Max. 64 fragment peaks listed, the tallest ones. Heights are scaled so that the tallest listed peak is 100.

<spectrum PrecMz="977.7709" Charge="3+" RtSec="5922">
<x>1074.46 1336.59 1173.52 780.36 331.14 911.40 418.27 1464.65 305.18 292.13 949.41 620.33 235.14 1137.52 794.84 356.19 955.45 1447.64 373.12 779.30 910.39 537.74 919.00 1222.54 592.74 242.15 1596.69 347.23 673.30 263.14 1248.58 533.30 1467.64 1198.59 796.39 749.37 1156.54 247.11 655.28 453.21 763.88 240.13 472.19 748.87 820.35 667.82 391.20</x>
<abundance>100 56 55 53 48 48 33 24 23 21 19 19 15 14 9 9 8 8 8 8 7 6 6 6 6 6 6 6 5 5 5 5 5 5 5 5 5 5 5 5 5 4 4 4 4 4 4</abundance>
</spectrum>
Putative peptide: AVC[+57.0215]PSGTFEYQNLQYVYMC[+57.0215]SDLGTK, probability 0.99
Modified residues: carbamidomethylation on C3 and carbamidomethylation on C19 | Molecular formula: C128H191N31O42S3 | Theoretical neutral mass: 2930.2925 Da | Precursor mass error: -0.6 ppm | Matched intensity: 81% | Bonds covered: 13 of 24 | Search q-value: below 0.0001 | Protein: Uncharacterized protein YoeB (yoeB, O34841) | Protein's organism: Bacillus subtilis | Precursor neutral mass: 2930.291 Da
Ion assignments: 1074.46 y(9), 1336.59 y(11), 1173.52 y(10), 780.36 y(7), 331.14 b(3), 911.40 y(8), 418.27 y(4), 1464.65 y(12), 305.18 y(3), 292.13 internal YQ, 949.41 b(9), 620.33 y(6), 235.14 internal YV-28, 356.19 internal QNL, 1447.64 y(12)-17, 537.74 y(9)^2, 1222.54 b(11)-18, 242.15 internal LQ, 673.30 b(7), 263.14 internal YV, 533.30 y(5), 1467.64 b(13), 655.28 b(7)-18, 391.20 internal QYV

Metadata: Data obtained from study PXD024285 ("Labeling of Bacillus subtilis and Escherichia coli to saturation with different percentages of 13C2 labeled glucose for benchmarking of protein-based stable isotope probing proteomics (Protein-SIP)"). Species in the dataset: Escherichia coli and Bacillus subtilis subsp. subtilis 6051-HGW. Sample details: strain: ATCC 6051; material: cells; medium: Bacillus minimal medium with glucose; treatment: glucose-2-13C labeling; dose: 0% 13C2 glucose (natural abundance). Digestion was done with trypsin. Measured on Q Exactive Plus (HCD).